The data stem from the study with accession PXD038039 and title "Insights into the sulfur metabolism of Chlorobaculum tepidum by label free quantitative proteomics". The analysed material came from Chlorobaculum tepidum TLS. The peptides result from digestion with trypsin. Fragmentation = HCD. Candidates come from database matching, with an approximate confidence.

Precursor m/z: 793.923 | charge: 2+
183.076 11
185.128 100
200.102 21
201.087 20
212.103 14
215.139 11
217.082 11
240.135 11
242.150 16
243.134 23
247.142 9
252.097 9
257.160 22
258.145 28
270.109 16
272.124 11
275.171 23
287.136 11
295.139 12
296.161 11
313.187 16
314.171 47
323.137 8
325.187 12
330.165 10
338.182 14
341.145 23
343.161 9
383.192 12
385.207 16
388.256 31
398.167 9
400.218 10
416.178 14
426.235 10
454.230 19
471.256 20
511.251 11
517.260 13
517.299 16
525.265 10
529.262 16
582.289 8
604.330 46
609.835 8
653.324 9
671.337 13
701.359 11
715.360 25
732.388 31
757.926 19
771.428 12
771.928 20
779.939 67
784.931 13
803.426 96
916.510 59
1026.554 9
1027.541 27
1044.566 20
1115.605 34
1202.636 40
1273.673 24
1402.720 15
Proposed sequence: ALEASAQLAQSEIQK [0.99]
PTMs: none
Molecular formula: C67H115N19O25
Share of listed intensity explained: 70%
Bond coverage: 12 of 14
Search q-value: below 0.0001
Precursor neutral mass: 1585.831 Da
Assigned peaks:
183.076	int(EA-H2O)
185.128	b2
200.102	int(AQ)
201.087	int(EA)
215.139	int(LE-CO)
217.082	int(SE)
242.150	int(QL)
243.134	int(LE)
257.160	y2-H2O
258.145	y2-NH3
275.171	y2
287.136	int(SAQ)
296.161	b3-H2O
313.187	int(AQL)
314.171	b3
330.165	int(SEI)
385.207	b4
388.256	y3
400.218	int(SAQL)
416.178	int(AQSE)
454.230	b5-H2O
517.299	y4
525.265	b6-H2O
604.330	y5
653.324	b7-H2O
671.337	b7
715.360	y6-NH3
732.388	y6
803.426	y7
916.510	y8
1026.554	y9-H2O
1027.541	y9-NH3
1044.566	y9
1115.605	y10
1202.636	y11
1273.673	y12
1402.720	y13